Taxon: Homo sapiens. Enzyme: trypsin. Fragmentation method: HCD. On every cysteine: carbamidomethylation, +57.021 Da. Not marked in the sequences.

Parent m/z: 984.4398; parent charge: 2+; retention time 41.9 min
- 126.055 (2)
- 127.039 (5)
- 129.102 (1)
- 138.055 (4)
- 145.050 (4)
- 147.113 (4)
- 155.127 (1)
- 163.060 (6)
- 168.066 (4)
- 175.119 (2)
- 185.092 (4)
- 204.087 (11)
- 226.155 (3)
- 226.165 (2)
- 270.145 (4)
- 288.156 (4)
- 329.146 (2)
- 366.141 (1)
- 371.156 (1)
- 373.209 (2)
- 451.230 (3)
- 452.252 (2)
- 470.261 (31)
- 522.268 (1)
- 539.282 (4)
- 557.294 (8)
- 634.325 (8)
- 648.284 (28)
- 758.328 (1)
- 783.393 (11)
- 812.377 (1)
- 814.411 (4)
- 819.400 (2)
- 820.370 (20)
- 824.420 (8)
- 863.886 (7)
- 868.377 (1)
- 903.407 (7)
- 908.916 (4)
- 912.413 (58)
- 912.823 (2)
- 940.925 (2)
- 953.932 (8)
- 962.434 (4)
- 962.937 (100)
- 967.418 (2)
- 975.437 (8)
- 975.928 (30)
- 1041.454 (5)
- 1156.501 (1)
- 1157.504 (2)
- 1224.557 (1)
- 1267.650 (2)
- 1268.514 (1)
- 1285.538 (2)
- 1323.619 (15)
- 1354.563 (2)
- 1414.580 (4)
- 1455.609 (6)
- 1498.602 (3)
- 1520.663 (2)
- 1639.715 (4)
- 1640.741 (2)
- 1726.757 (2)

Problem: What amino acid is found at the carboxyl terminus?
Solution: K, lysine.

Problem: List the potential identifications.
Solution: [Carbamyl]-TPSPKEEDEEPESPPEK [0.99]

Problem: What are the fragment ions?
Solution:
| m/z | ion |
|---|---|
| 129.10 | y1-18 |
| 147.11 | y1 |
| 185.09 | int(PS) |
| 226.16 | int(PK) |
| 329.15 | b3 |
| 373.21 | y3 |
| 452.25 | y4-18 |
| 470.26 | y4 |
| 539.28 | y5-18 |
| 557.29 | y5 |
| 783.39 | y7 |
| 812.38 | b7 |
| 820.37 | y14^2+ |
| 863.89 | y15^2+ |
| 903.41 | y16-18^2+ |
| 912.41 | y8 |
| 975.44 | p-18^2+ |
| 975.93 | p-17^2+ |
| 1041.45 | y9 |
| 1156.50 | y10 |
| 1157.50 | y10 M+1 |
| 1268.51 | y11-17 |
| 1285.54 | y11 |
| 1414.58 | y12 |
| 1498.60 | b13 |
| 1639.72 | y14 |
| 1726.76 | y15 |

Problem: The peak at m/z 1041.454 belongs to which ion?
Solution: m/z 1041.454 is identified as y9, representing the last 9 residues (EEPESPPEK), charge 1+.

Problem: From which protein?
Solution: Nuclear ubiquitous casein and cyclin-dependent kinase substrate 1 (NUCKS1, Q9H1E3), residues 202 to 218.

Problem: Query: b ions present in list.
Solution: b3, b7 and b13.

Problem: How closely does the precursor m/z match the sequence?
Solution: Theory gives m/z 984.4395; the error is then +0.3 ppm.